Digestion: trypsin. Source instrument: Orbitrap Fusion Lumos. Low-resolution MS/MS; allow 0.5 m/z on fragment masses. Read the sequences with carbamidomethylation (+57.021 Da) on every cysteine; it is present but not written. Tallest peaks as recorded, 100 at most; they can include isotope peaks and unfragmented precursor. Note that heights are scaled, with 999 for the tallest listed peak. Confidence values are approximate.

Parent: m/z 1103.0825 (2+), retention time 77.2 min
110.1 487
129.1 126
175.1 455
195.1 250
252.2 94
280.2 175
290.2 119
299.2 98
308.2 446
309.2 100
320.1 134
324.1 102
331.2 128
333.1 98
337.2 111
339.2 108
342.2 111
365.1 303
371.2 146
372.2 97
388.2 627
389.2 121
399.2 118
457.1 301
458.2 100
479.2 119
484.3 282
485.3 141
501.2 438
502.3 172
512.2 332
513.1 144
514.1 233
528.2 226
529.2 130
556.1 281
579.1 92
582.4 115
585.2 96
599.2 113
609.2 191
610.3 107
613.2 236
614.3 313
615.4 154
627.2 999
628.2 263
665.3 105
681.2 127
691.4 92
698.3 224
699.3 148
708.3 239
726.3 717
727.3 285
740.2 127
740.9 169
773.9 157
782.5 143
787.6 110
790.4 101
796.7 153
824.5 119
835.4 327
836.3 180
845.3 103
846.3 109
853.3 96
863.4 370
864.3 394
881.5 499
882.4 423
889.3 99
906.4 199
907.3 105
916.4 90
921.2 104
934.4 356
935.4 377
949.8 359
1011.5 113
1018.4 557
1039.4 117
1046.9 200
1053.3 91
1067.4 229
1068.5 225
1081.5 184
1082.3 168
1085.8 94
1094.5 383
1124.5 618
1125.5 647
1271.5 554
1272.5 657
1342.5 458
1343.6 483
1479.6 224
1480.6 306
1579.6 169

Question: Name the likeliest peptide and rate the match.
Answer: IGHGFDVHAFGGEGPIIIGGVR, 99%

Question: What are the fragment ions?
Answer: imm H = 110.1, y1 = 175.1, a3 = 280.2, b3-H2O = 290.2, b3 = 308.2, y3 = 331.2, b4 = 365.1, y4-NH3 = 371.2, y4 = 388.2, y4 iso1 = 389.2, a5 or y5-NH3 = 484.3, y5 = 501.2, y5 iso1 = 502.3, b5 = 512.2, b5 iso1 = 513.1, a6 = 599.2, b6-H2O = 609.2, y6 = 614.3, y6 iso1 = 615.4, b6 = 627.2, b6 iso1 = 628.2, b14 2+ = 691.4, a7 = 698.3, b7-H2O = 708.3, b7 = 726.3, y8 = 824.5, a8 = 835.4, b8-H2O = 845.3, b8 = 863.4, y9 = 881.5, a9 = 906.4, b9-H2O = 916.4, y18 2+ = 921.2, b9 = 934.4, y19 2+ = 949.8, y20 2+ = 1018.4, y11 = 1067.4, b10 = 1081.5, prec-H2O 2+ = 1094.5, y12 = 1124.5, y13 = 1271.5, y14 = 1342.5, y14 iso1 = 1343.6

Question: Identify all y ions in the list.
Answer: y1, y3, y4, y5, y6, y8, y9, y11, y12, y13, y14, y18, y19 and y20.

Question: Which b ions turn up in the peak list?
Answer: b3, b4, b5, b6, b7, b8, b9, b10 and b14.